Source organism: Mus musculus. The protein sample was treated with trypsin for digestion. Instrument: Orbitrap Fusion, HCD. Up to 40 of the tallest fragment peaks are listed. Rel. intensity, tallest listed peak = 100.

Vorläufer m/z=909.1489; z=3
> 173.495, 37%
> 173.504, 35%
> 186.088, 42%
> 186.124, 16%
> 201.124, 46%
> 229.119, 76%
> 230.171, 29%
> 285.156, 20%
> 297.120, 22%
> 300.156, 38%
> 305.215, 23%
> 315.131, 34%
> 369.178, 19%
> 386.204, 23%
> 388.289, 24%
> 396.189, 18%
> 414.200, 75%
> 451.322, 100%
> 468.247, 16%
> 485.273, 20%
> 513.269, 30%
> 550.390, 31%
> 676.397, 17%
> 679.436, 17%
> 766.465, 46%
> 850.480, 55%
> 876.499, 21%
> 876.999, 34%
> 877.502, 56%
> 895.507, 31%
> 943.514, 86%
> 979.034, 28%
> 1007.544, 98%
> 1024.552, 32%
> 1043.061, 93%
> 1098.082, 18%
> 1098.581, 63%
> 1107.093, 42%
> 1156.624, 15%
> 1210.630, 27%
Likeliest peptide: VEANVQAGAGEGK(tmtpro)WEESEVK(tmtpro)
Estimated probability: 99%
Other contenders: nothing close
Mods: a TMTpro tag on K13 and a TMTpro tag on K20
Elemental formula: C106[13C]14H191N27[15N]4O40
Theoretical neutral mass: 2724.4216 Da
Mass error: +1.2 ppm
Matched intensity: 85%
Cleavages seen: 16 of 19
Taxon: Mus musculus
Observed mass: 2724.425 Da
Peak assignments:
| m/z | ion |
|---|---|
| 451.322 | y1 |
| 550.390 | y2 |
| 679.436 | y3 |
| 766.465 | y4 |
| 895.507 | y5 |
| 1024.552 | y6 |
| 1210.630 | y7 |
| 850.480 | y9^2 |
| 943.514 | y11^2 |
| 979.034 | y12^2 |
| 1007.544 | y13^2 |
| 1043.061 | y14^2 |
| 1107.093 | y15^2 |
| 1156.624 | y16^2 |
| 229.119 | b2 |
| 300.156 | b3 |
| 414.200 | b4 |
| 513.269 | b5 |
| 877.502 | y5-H2O |
| 1098.082 | y15-H2O^2 |
| 1098.581 | y15-NH3^2 |
| 396.189 | b4-H2O |
| 201.124 | a2 |
| 386.204 | a4 |
| 485.273 | a5 |
| 186.088 | int(AN) |
| 285.156 | int(ANV) |
| 297.120 | int(EAN-H2O) |
| 315.131 | int(EAN) |
| 676.397 | int(GEGK(tmtpro)) |
| 305.215 | intact tag |